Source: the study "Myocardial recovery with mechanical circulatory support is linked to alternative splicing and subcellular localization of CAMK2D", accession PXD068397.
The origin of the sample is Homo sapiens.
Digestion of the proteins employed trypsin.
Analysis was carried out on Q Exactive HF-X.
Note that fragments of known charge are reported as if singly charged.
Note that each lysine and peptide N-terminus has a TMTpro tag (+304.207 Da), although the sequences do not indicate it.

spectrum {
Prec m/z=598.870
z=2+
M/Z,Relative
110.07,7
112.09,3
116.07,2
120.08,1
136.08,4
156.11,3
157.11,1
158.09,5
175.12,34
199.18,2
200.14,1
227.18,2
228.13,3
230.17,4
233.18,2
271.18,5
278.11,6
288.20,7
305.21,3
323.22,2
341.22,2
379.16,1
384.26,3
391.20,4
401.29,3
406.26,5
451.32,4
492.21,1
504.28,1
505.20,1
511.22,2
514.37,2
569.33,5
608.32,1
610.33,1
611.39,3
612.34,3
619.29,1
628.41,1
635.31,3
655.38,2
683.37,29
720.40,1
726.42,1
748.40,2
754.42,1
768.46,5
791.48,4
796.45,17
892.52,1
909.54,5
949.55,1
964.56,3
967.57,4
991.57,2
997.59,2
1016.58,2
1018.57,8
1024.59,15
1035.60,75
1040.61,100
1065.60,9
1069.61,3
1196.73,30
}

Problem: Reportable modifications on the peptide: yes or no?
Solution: No.

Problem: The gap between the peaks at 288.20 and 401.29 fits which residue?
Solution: The spacing comes out at 113.09. That corresponds to leucine or isoleucine (L/I), residue mass 113.08.

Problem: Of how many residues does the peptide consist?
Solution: 7 residues in total.

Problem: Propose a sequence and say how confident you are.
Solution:
* TYNIILR: 99%

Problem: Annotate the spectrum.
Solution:
- R-NH3 immonium, 112.09
- Y immonium, 136.08
- y1-H2O, 157.11
- y1-NH3, 158.09
- y1, 175.12
- y2-NH3, 271.18
- y2, 288.20
- whole tag, 305.21
- internal-NII, 341.22
- y3-NH3, 384.26
- internal-YNI, 391.20
- y3, 401.29
- b1, 406.26
- internal-YNII, 504.28
- y4, 514.37
- b2, 569.33
- y5-NH3, 611.39
- y5, 628.41
- a3, 655.38
- b3, 683.37
- a4, 768.46
- y6, 791.48
- b4, 796.45
- b5, 909.54
- parent, 1196.73

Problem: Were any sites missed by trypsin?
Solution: It has none.

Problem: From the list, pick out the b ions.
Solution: b1, b2, b3, b4 and b5.

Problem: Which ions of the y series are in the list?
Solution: y1, y2, y3, y4, y5 and y6.